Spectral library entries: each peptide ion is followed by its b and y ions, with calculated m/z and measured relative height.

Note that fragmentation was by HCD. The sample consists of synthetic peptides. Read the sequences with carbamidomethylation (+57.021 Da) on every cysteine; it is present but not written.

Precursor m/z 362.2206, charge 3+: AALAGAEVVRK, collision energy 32
143.081 ... 438 (b2)
147.113 ... 72 (y1)
251.179 ... 41 (y4²⁺)
256.166 ... 105 (b3)
303.214 ... 157 (y2)
315.700 ... 103 (y5²⁺)
327.203 ... 10 (b4)
351.219 ... 221 (y6²⁺)
379.730 ... 474 (y7²⁺)
384.224 ... 11 (b5)
402.282 ... 440 (y3)
415.248 ... 404 (y8²⁺)
471.790 ... 35 (y9²⁺)
501.351 ... 734 (y4)
630.393 ... 795 (y5)
701.430 ... 358 (y6)
758.452 ... 999 (y7)
829.489 ... 684 (y8)
942.573 ... 7 (y9)

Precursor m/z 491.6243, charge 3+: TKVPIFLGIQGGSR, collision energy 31
175.119 ... 109 (y1)
188.601 ... 15 (y4²⁺)
230.150 ... 125 (b2)
252.630 ... 83 (y5²⁺)
262.151 ... 28 (y2)
270.181 ... 5 (b5²⁺)
309.172 ... 47 (y6²⁺)
319.172 ... 115 (y3)
329.218 ... 150 (b3)
337.683 ... 7 (y7²⁺)
343.715 ... 27 (b6²⁺)
376.194 ... 949 (y4)
394.225 ... 38 (y8²⁺)
426.271 ... 51 (b4)
428.768 ... 30 (b8²⁺)
504.252 ... 999 (y5)
539.355 ... 179 (b5)
572.827 ... 33 (y11²⁺)
617.337 ... 188 (y6)
622.362 ... 13 (y12²⁺)
674.358 ... 890 (y7)
686.424 ... 326 (b6)
787.442 ... 186 (y8)
799.508 ... 53 (b7)
856.529 ... 359 (b8)
934.510 ... 92 (y9)
969.613 ... 46 (b9)
1047.595 ... 14 (y10)

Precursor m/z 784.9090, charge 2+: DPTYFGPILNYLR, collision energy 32
175.119 ... 70 (y1)
213.087 ... 124 (b2)
288.203 ... 17 (y2)
314.135 ... 370 (b3)
444.769 ... 44 (y7²⁺)
451.266 ... 37 (y3)
473.279 ... 10 (y8²⁺)
477.198 ... 79 (b4)
546.814 ... 5 (y9²⁺)
565.309 ... 76 (y4)
624.266 ... 68 (b5)
628.345 ... 5 (y10²⁺)
678.393 ... 96 (y5)
681.288 ... 39 (b6)
727.396 ... 8 (y12²⁺)
791.477 ... 22 (y6)
888.530 ... 406 (y7)
891.425 ... 6 (b8)
945.552 ... 965 (y8)
1092.620 ... 999 (y9)
1255.683 ... 295 (y10)
1356.731 ... 134 (y11)

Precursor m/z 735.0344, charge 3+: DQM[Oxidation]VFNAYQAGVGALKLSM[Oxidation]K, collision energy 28
147.113 ... 117 (y1)
244.093 ... 439 (b2)
294.148 ... 26 (y2)
381.180 ... 51 (y3)
391.128 ... 491 (b3)
432.255 ... 50 (y8²⁺)
490.197 ... 188 (b4)
494.264 ... 63 (y4)
545.818 ... 41 (y11²⁺)
609.847 ... 46 (y12²⁺)
622.359 ... 77 (y5)
637.265 ... 50 (b5)
691.379 ... 216 (y13²⁺)
726.898 ... 225 (y14²⁺)
783.919 ... 343 (y15²⁺)
822.345 ... 44 (b7)
857.453 ... 999 (y16²⁺)
863.502 ... 165 (y8)
906.987 ... 506 (y17²⁺)
962.570 ... 47 (y9)
980.505 ... 406 (y18²⁺)
1019.592 ... 160 (y10)
1090.629 ... 93 (y11)
1218.688 ... 42 (y12)

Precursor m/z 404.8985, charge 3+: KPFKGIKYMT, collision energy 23
120.066 ... 556 (y1)
226.155 ... 43 (b2)
251.106 ... 44 (y2)
279.674 ... 15 (b5²⁺)
336.216 ... 13 (b6²⁺)
373.223 ... 68 (b3)
420.736 ... 31 (y7²⁺)
481.795 ... 89 (b8²⁺)
494.270 ... 70 (y8²⁺)
501.318 ... 53 (b4)
542.264 ... 74 (y4)
542.797 ... 999 (y9²⁺)
547.315 ... 597 (b9²⁺)
655.348 ... 17 (y5)
671.424 ... 27 (b6)
712.370 ... 61 (y6)
799.519 ... 18 (b7)
840.465 ... 49 (y7)
987.533 ... 13 (y8)

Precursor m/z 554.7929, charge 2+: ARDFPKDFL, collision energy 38
132.102 ... 87 (y1)
228.146 ... 79 (b2)
279.170 ... 214 (y2)
294.150 ... 32 (b5²⁺)
343.172 ... 499 (b3)
358.198 ... 47 (b6²⁺)
415.711 ... 620 (b7²⁺)
489.246 ... 165 (b8²⁺)
490.241 ... 999 (b4)
522.292 ... 13 (y4)
587.294 ... 80 (b5)
619.345 ... 38 (y5)
715.389 ... 355 (b6)
766.413 ... 13 (y6)
830.416 ... 532 (b7)
977.484 ... 12 (b8)

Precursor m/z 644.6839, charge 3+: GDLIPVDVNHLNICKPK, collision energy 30
147.113 ... 61 (y1)
173.056 ... 21 (b2)
244.166 ... 193 (y2)
286.140 ... 437 (b3)
372.261 ... 14 (y3)
399.224 ... 56 (b4)
532.291 ... 21 (y4)
562.306 ... 14 (y9²⁺)
611.840 ... 37 (y10²⁺)
644.338 ... 447 (b12²⁺)
669.353 ... 114 (y11²⁺)
718.888 ... 56 (y12²⁺)
759.418 ... 100 (y6)
767.414 ... 999 (y13²⁺)
823.956 ... 47 (y14²⁺)
872.502 ... 24 (y7)
1009.561 ... 38 (y8)
1123.604 ... 39 (y9)

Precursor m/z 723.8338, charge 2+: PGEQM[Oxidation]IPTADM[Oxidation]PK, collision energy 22
155.081 ... 12 (b2)
244.166 ... 195 (y2)
284.124 ... 103 (b3)
391.201 ... 249 (y3)
412.183 ... 122 (b4)
506.228 ... 41 (y4)
559.218 ... 150 (b5)
577.265 ... 23 (y5)
582.275 ... 67 (y10²⁺)
672.302 ... 610 (b6)
675.307 ... 43 (y12²⁺)
678.313 ... 61 (y6)
775.365 ... 999 (y7)
870.403 ... 20 (b8)
888.450 ... 172 (y8)
1035.485 ... 86 (y9)
1056.467 ... 219 (b10)
1163.543 ... 25 (y10)
1203.502 ... 87 (b11)